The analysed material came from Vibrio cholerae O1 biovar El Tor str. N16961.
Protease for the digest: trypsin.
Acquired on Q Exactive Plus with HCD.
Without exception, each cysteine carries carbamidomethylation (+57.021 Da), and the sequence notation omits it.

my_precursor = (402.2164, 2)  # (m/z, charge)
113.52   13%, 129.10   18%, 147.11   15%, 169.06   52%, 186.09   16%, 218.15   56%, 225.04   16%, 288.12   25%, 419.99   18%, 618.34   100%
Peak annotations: 129.10 y(1)-H2O+ | 147.11 y(1)+ | 169.06 b(2)-NH3+ | 186.09 b(2)+ | 218.15 y(2)+ | 288.12 internal SEA | 618.34 y(6)+
Candidates:
1. GQSEAIAK (confidence 90%)
Modified residues: none; Elemental formula: C33H58N10O13; Calculated mass: 802.4185 Da; Precursor mass error: -0.3 ppm; Share of listed intensity explained: 86%; Backbone bonds with an ion: 3 of 7; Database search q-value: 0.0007; Protein match: Acetyl-coenzyme A carboxylase carboxyl transferase subunit alpha (accA, Q9KPW8); Taxon: Vibrio cholerae; Precursor neutral mass: 802.418 Da